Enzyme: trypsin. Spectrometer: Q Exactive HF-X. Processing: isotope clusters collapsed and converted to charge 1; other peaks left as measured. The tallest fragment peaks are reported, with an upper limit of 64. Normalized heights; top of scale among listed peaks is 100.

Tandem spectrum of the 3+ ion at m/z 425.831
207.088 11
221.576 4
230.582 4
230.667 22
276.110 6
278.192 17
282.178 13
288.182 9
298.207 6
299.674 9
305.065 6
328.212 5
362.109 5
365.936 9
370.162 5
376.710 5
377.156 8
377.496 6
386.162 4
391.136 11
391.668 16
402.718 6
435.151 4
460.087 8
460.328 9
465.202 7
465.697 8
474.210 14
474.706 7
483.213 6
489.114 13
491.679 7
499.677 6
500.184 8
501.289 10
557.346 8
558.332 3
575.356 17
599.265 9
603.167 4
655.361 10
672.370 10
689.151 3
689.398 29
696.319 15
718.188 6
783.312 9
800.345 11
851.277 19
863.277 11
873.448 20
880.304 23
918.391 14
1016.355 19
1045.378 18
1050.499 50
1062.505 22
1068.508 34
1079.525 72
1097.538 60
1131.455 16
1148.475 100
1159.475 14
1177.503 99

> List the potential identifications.
- S(+79.97)HS(+79.97)DNDR(+6.02)FK(+4.03), probability 0.99

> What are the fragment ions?
207.09 b2-H3PO4 | 230.67 y3 2+ | 288.18 y4 2+ | 298.21 y2 | 305.07 b2 | 402.72 y6 2+ | 460.33 y3 | 489.11 b4-H3PO4 | 557.35 y4-H2O | 558.33 y4-NH3 | 575.36 y4 | 672.37 y5-NH3 | 689.40 y5 | 718.19 b6-H3PO4 | 873.45 y7-H3PO4 | 880.30 b7-H3PO4

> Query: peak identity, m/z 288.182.
For m/z 288.182, the assignment is y4 2+: the last 4 residues (DRFK), charge 2+.

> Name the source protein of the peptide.
Serine/arginine-rich splicing factor 10 (SRSF10, O75494), residues 158 to 166.

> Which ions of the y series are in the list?
y2, y3, y4, y5 and y6.

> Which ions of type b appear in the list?
b2.